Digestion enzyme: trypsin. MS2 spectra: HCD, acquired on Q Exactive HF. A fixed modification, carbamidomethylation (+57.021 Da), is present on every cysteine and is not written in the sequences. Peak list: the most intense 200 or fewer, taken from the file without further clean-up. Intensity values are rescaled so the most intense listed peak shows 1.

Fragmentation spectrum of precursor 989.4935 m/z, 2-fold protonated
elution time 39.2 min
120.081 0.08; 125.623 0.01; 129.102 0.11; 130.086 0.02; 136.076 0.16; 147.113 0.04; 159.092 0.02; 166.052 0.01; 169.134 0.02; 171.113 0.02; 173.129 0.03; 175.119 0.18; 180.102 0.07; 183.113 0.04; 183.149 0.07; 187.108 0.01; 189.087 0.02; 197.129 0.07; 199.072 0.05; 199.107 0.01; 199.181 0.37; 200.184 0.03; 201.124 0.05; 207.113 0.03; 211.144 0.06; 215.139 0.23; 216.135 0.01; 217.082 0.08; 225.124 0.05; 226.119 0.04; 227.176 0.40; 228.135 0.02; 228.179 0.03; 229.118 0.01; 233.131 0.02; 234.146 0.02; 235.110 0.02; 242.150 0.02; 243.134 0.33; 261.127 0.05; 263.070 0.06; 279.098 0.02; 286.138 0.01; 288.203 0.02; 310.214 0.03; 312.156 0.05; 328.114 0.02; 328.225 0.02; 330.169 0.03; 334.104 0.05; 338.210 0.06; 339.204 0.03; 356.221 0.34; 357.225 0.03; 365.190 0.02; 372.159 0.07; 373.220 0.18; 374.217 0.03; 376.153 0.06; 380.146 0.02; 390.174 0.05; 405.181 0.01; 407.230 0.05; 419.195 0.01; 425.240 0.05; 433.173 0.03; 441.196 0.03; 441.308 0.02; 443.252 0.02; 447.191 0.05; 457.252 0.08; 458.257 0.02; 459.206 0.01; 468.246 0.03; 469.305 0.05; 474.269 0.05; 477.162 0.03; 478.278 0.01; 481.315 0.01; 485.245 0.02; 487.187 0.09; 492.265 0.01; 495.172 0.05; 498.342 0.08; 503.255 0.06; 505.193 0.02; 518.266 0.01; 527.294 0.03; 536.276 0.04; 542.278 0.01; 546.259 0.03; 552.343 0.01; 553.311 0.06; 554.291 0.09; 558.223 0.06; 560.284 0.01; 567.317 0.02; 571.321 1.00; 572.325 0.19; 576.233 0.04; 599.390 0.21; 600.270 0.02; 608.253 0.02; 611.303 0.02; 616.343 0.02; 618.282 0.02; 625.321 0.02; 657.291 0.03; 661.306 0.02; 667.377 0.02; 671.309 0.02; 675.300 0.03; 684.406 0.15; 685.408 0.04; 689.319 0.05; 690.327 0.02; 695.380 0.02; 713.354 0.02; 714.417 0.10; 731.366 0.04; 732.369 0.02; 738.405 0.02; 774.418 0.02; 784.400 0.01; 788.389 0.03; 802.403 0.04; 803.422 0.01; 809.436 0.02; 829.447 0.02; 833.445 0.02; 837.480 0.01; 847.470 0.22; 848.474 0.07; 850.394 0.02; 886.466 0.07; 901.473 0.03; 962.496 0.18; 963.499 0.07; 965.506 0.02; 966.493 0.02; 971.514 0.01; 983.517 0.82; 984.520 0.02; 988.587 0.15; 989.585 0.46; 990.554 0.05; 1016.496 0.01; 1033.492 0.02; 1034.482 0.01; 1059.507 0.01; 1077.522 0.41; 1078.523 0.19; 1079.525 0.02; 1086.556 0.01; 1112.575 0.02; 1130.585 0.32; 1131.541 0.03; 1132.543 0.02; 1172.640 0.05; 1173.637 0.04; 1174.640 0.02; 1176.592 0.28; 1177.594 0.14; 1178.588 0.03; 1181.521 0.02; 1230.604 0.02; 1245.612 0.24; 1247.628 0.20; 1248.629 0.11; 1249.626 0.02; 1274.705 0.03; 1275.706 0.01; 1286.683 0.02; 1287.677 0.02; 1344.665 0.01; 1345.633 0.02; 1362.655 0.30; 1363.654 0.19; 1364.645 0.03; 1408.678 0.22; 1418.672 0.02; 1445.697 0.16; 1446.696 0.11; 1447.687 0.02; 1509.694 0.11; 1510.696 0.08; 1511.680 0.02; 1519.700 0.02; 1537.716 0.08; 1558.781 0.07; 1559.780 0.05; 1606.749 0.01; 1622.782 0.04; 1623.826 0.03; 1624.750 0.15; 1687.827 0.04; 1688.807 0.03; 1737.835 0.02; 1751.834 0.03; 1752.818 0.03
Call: ILELM[Oxidation]DAVDDYIPTPTR [99%]
Modifications: oxidation on M5; Calculated mass: 1976.9765 Da; Share of listed intensity explained: 56%; Bond coverage: 14 of 16; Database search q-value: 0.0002; Order not shown by the fragments: P15-T16
Peak annotations: 136.076 = immonium Y | 171.113 = int AV | 175.119 = y1 | 183.149 = int IP-CO | 199.107 = int PT | 199.181 = a2 | 200.184 = a2+i | 211.144 = int IP | 215.139 = int LE-CO | 225.124 = int LE-H2O | 227.176 = b2 | 228.179 = b2+i | 233.131 = int LM[Oxidation]-CO | 243.134 = int LE | 261.127 = int LM[Oxidation] | 263.070 = int M[Oxidation]D | 279.098 = int DY | 286.138 = int DAV | 328.225 = a3 | 338.210 = b3-H2O | 356.221 = b3 | 357.225 = b3+i | 373.220 = y3 | 376.153 = int LM[Oxidation]D | 433.173 = int M[Oxidation]DAV | 441.308 = a4 | 447.191 = int LM[Oxidation]DA | 469.305 = b4 | 474.269 = y4 | 503.255 = int LELM[Oxidation] | 552.343 = b5-CH4SO | 553.311 = y5-H2O | 554.291 = y5-NH3 | 571.321 = y5 | 572.325 = y5+i | 616.343 = b5 | 667.377 = y6-NH3 | 684.406 = y6 | 685.408 = y6+i | 713.354 = b6-H2O | 731.366 = b6 | 732.369 = b6+i | 738.405 = b7-CH4SO | 784.400 = b7-H2O | 802.403 = b7 | 847.470 = y7 | 848.474 = y7+i | 901.473 = b8 | 962.496 = y8 | 963.499 = y8+i | 1016.496 = b9 | 1059.507 = y9-H2O | 1077.522 = y9 | 1078.523 = y9+i | 1079.525 = y9+2i | 1176.592 = y10 | 1177.594 = y10+i | 1178.588 = y10+2i | 1230.604 = y11-NH3 | 1247.628 = y11 | 1248.629 = y11+i | 1249.626 = y11+2i | 1345.633 = y12-NH3 | 1362.655 = y12 | 1363.654 = y12+i | 1445.697 = y13-CH4SO | 1446.696 = y13-CH4SO+i | 1509.694 = y13 | 1510.696 = y13+i | 1558.781 = y14-CH4SO | 1559.780 = y14-CH4SO+i | 1622.782 = y14 | 1687.827 = y15-CH4SO | 1751.834 = y15